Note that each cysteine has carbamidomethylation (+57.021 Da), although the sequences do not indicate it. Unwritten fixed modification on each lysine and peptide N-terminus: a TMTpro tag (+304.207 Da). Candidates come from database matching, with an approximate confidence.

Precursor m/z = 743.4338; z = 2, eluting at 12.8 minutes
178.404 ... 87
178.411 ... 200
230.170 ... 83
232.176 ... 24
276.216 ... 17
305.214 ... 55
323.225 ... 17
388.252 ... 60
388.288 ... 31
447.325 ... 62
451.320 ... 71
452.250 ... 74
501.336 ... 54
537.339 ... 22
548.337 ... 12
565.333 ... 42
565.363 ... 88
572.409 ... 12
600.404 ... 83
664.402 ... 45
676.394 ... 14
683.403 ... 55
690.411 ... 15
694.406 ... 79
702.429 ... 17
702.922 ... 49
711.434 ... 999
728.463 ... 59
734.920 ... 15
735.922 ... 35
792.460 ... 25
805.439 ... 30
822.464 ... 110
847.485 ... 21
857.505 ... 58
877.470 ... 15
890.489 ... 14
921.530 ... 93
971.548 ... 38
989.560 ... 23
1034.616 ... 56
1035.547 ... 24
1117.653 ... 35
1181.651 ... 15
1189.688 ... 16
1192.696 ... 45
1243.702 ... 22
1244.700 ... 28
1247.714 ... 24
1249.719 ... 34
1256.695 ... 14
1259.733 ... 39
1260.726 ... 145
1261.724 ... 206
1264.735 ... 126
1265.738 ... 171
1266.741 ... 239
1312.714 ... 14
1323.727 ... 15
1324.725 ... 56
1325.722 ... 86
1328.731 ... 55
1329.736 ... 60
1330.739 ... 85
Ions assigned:
| m/z | ion |
|---|---|
| 305.214 | cleaved tag |
| 451.320 | y1+ |
| 452.250 | b1+ |
| 501.336 | b2-CH4SO+ |
| 537.339 | a2+ |
| 548.337 | y2-NH3+ |
| 565.333 | b2+ |
| 565.363 | y2+ |
| 600.404 | b3-CH4SO+ |
| 664.402 | b3+ |
| 676.394 | y3-H2O+ |
| 694.406 | y3+ |
| 711.434 | prec-CH4SO++ |
| 728.463 | b4-CH4SO+ |
| 734.920 | prec-NH3++ |
| 792.460 | b4+ |
| 805.439 | y4-NH3+ |
| 822.464 | y4+ |
| 857.505 | b5-CH4SO+ |
| 921.530 | y5+ |
| 971.548 | b6-CH4SO+ |
| 1034.616 | y6+ |
| 1035.547 | b6+ |
Peptide matches:
1. M(ox)IVQENK 99%
Modifications: oxidation on M1
Molecular formula: C52[13C]14H114N12[15N]4O19S
Monoisotopic mass: 1484.8518 Da
Precursor error: +0.8 ppm
Explained intensity: 48%
Backbone bonds with an ion: 6 of 6
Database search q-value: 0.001
Source protein: Armadillo repeat-containing protein 6 (ARMC6, Q6NXE6)
Observed mass: 1484.853 Da
Residues whose order the peaks leave open: none

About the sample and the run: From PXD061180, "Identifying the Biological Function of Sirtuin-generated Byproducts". Source species: Homo sapiens. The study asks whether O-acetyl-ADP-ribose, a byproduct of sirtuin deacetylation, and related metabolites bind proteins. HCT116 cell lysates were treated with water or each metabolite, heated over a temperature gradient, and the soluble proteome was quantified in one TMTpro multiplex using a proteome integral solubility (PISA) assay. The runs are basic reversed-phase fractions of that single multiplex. The sample: strain: HCT116; material: cell lysate; extract: soluble fraction after 48-58 °C heat gradient; multiplexed treatments: water control, O-acetyl-ADP-ribose, ADP-ribose, nicotinamide, NAD, AMP (1 mM each). The peptides come from proteins digested with trypsin. The fragmentation method was HCD, and the measurements were made on Orbitrap Fusion Lumos.